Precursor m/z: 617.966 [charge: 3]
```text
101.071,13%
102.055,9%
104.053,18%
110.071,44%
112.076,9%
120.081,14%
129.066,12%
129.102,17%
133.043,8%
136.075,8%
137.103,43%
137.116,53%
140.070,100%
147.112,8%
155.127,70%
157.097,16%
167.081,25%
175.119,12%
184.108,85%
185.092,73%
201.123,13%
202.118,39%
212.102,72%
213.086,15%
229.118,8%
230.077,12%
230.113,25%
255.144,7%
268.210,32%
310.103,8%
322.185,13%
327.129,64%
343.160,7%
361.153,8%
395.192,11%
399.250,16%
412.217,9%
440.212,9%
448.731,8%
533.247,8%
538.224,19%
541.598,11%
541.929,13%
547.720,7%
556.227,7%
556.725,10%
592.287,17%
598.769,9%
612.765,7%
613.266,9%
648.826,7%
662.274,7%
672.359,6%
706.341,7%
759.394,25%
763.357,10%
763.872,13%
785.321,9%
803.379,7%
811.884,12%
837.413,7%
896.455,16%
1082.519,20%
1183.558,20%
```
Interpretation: QTPNDLTGEHSC(cam)IMLK(+8)
Assignment confidence: confident
Molecular formula: C70[13C]6H126N20[15N]2O27S2 | Calculated mass: 1850.8746 Da | Intensity explained: 58% | Bonds covered: 12 of 15 | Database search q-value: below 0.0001 | Species: Homo sapiens
Labelled peaks: a1 101.071, immonium E 102.055, immonium M 104.053, immonium H 110.071, immonium C(cam) 133.043, y1-18 137.116, y1 155.127, internal-DL-28 201.123, a2 202.118, b2-18 212.102, b2-17 213.086, internal-DL 229.118, internal-ND 230.077, b2 230.113, y2 268.210, internal-PND 327.129, internal-NDL 343.160, internal-SC(cam)I 361.153, y3 399.250, y7-17(2+) 440.212, y7(2+) 448.731, y9-17(2+) 533.247, b5-18 538.224, y14(3+) 541.598, y14(3+) M+1 541.929, b5 556.227, y10(2+) 592.287, y11(2+) 648.826, y5 672.359, y12(2+) 706.341, y6 759.394, y13(2+) 763.357, y14-17(2+) 803.379, y14(2+) 811.884, y7 896.455, y9 1082.519, y10 1183.558

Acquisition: Organism: Homo sapiens. Sample details: strain: HEK293T; material: nuclear extract pull-down; extract: mononucleosome pull-down, in-gel digest; bait: H2AK119ub1 mononucleosome and unmodified H2A mononucleosome mixed. Proteins were proteolysed with trypsin. Instrument = Q Exactive; fragmentation = HCD.